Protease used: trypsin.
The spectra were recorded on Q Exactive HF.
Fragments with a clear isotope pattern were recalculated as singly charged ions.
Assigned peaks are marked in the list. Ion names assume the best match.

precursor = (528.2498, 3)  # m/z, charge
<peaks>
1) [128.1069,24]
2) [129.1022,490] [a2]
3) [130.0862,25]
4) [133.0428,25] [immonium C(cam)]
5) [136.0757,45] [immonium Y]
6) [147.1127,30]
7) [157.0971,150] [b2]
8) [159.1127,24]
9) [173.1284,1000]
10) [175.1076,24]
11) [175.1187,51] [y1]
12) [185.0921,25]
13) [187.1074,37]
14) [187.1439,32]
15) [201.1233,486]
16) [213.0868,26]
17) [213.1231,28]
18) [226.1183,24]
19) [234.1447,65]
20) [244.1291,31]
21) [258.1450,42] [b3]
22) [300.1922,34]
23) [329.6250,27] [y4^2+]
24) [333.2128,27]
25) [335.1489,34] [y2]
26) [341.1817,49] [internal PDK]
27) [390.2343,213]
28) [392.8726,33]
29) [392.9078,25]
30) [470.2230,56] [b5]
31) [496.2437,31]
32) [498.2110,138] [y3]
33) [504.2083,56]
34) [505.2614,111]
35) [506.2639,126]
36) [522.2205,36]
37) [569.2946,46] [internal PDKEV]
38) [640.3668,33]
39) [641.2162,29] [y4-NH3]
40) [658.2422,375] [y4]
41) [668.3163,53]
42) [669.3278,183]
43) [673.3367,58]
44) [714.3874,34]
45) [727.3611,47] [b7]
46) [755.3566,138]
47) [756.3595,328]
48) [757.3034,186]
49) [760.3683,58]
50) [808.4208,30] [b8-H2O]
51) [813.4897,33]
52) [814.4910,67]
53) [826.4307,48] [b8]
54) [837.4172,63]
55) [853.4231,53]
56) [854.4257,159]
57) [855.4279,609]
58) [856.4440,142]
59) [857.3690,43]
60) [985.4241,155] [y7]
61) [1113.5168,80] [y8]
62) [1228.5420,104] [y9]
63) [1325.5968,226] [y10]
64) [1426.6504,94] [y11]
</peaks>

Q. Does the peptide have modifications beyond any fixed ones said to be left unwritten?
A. Yes, the peptide bears carbamidomethylation on C10 and carbamidomethylation on C12.

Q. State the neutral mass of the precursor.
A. From (m/z − 1.00728) × 3 we get 1581.728 Da.

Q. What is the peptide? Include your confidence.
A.
1. GVTPDKEVVC[Carbamidomethyl]YC[Carbamidomethyl]R 99%

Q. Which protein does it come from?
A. Sulfurtransferase (NVIE_000340, A0A060HM05), residues 253 to 265.